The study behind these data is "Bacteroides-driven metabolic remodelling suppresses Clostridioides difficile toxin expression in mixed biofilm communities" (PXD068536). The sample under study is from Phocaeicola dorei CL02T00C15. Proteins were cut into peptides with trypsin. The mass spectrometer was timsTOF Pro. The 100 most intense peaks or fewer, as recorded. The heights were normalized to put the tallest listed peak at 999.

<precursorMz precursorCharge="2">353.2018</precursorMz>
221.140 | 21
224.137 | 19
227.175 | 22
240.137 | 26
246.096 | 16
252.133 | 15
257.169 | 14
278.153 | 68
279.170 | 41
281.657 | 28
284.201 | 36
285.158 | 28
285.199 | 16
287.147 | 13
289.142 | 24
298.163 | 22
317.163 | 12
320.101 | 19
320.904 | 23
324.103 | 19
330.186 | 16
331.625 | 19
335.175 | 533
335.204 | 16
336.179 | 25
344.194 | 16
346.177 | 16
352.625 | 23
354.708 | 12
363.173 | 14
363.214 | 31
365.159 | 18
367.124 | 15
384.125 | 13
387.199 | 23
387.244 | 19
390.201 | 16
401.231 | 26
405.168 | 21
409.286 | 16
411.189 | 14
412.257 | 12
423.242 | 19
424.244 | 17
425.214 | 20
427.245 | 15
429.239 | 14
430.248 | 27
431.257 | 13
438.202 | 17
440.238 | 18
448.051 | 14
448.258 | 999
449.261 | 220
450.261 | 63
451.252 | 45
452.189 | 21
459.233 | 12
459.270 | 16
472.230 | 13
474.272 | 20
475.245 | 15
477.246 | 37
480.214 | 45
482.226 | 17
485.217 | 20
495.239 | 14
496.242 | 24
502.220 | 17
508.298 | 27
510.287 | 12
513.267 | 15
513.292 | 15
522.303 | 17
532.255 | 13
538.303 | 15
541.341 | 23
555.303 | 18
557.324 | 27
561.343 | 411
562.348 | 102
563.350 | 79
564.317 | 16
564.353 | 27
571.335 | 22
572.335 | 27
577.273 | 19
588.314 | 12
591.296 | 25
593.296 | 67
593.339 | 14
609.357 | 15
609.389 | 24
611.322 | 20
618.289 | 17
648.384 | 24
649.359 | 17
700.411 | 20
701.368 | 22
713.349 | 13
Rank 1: GSIIGMK [secure, 99%]
Mods: none | Error: -0.1 ppm | Share of listed intensity explained: 60% | Bond coverage: 4 of 6 | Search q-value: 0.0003 | Order not shown by the fragments: G1-S2, M6-K7
What each peak is:
y4: 448.258
y3: 335.175
y5: 561.343
y4 isotope: 449.261
y5 isotope: 562.348
y5 2nd isotope: 563.350
y2: 278.153
y4 2nd isotope: 450.261
y4-H2O: 430.248
y5 3rd isotope: 564.353
b3-H2O: 240.137
y3 isotope: 336.179
int. II: 227.175
prec-H2O++: 344.194
y3-H2O: 317.163